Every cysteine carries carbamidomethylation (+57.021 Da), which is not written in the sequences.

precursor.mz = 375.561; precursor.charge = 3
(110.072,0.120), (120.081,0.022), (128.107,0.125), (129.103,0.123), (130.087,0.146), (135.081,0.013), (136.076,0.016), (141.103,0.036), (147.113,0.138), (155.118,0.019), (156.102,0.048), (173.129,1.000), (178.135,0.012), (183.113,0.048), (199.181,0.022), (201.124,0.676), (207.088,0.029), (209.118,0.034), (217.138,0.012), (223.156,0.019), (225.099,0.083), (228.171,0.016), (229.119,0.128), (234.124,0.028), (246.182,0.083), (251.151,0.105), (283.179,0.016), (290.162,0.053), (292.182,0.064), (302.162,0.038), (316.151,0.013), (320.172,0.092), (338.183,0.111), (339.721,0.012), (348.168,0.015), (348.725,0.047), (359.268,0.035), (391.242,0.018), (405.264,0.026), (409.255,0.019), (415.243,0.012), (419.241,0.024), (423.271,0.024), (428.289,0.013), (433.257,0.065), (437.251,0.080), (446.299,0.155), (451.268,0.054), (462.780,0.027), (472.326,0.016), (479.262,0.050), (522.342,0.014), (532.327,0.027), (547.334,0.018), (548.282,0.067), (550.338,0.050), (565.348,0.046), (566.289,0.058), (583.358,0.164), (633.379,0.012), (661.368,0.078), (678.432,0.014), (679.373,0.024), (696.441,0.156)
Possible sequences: {"SIDILHSIVK": "high, 99%"}
Monoisotopic mass: 1123.6601 Da
Intensity explained: 81%
Bonds covered: 8 of 9
Protein's organism: Homo sapiens
Precursor neutral mass: 1123.661 Da
Order not fixed by the main ion series: S1-I2
Fragment assignments: y1 +K (147.113), y2 +V (246.182), y3 +I (359.268), y4 +S (446.299), y5 +H (583.358), y5++ (292.182), y6 +L (696.441), y6++ (348.725), y7++ +I (405.264), y8++ +D (462.780), b2 +SI (201.124), b3 +D (316.151), b6 +ILH (679.373), y1-H2O (129.103), y1-NH3 (130.087), y2-H2O (228.171), y4-H2O (428.289), y5-H2O (565.348), y5-H2O++ (283.179), y6-H2O (678.432), y6-H2O++ (339.721), b2-H2O (183.113), b6-H2O (661.368), a2 (173.129), internal HS-H2O (207.088), internal LH-CO (223.156), internal HS (225.099), internal ID (229.119), internal LH (251.151), internal LHS-H2O (320.172), internal LHS (338.183), internal HSIV (437.251), internal ILHS (451.268), internal DILH (479.262), H immonium (110.072)

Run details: The sample was prepared from Homo sapiens. MS2 fragmentation method: HCD.